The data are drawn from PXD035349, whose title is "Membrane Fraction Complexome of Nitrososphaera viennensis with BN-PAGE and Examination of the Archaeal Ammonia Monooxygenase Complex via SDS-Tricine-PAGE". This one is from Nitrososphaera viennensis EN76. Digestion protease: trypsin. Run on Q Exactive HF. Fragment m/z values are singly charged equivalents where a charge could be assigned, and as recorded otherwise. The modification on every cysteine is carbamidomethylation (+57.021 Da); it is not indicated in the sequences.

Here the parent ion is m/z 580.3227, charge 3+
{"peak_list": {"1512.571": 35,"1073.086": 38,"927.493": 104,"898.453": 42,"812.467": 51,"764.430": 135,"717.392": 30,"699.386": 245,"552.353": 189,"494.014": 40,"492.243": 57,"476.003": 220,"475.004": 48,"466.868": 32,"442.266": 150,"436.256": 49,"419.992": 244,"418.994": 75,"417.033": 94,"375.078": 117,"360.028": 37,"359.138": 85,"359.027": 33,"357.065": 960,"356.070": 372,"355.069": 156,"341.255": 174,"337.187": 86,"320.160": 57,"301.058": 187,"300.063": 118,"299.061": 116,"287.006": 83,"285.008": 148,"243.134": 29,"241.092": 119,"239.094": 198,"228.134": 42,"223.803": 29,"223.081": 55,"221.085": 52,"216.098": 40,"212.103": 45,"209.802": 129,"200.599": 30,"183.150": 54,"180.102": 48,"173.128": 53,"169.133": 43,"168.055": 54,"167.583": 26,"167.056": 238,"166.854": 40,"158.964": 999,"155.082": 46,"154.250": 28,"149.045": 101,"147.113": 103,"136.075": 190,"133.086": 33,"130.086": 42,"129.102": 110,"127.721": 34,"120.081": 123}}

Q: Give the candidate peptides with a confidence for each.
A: KLVPNM[Oxidation]LYTNLVW[Trp->Kynurenin]K
Match confidence: fairly confident, 90%

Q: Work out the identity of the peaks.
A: {"129.102": "y1-H2O+", "130.086": "y1-NH3+", "136.075": "imm. Y", "147.113": "y1+", "320.160": "y2-NH3+", "337.187": "y2+", "341.255": "b3+", "436.256": "y3+", "552.353": "b5+", "699.386": "b6+", "764.430": "y6+", "812.467": "b7+", "927.493": "y7+"}

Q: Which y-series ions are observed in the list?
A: y1, y2, y3, y6 and y7.

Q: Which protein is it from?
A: A-type ATP synthase subunit I (atpI, A0A060HN12), residues 688 to 701.

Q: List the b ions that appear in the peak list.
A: b3, b5, b6 and b7.